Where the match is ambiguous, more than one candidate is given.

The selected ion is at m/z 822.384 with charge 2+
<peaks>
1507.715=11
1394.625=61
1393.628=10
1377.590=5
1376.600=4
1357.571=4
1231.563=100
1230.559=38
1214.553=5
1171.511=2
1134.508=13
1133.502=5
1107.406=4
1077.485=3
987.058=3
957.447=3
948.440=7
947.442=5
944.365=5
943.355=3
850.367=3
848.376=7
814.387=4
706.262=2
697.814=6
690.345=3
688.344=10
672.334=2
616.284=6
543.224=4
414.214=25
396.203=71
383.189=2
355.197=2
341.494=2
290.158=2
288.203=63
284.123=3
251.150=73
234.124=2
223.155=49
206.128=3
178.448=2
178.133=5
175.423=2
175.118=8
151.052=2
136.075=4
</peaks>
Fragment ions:
* 251.150 = b(2)
* 396.203 = b(3)-H2O
* 288.203 = y(2)
* 223.155 = a(2)
* 1230.559 = y(11)
* 414.214 = b(3)
* 1393.628 = y(12)
* 688.344 = y(6)
* 175.118 = y(1)
* 848.376 = y(7)
* 947.442 = y(8)
* 1133.502 = y(10)
* 136.075 = imm Y
* 543.224 = internal-PGEVC[Carbamidomethyl]
* 1376.600 = y(12)-NH3
* 284.123 = internal-PGE
* 383.189 = internal-PGEV
Sequence: HLYPGEVC[Carbamidomethyl]PGMDIR 99%
Elemental formula: C71H110N20O21S2
Calculated mass: 1642.7596 Da
Backbone bonds with an ion: 8 of 13
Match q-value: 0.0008
From protein: Insulin receptor (INSR, P06213)
Location: 28-41
Taxon: Homo sapiens
Observed mass: 1642.753 Da
Stretches of unproven order: H1-L2, G5-E6, P9-D12

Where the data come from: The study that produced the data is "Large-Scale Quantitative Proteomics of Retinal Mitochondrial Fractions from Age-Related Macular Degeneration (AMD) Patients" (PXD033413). The sample was prepared from Homo sapiens. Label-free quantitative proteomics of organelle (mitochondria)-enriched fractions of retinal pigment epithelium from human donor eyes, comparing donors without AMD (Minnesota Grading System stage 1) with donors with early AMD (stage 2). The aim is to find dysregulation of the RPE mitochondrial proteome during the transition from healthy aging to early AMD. Sample conditions: material: retinal pigment epithelium, organelle-enriched fraction; clinical group: no AMD (Minnesota Grading System stage 1). Proteins were digested with trypsin. Instrument of acquisition: Orbitrap Fusion Lumos.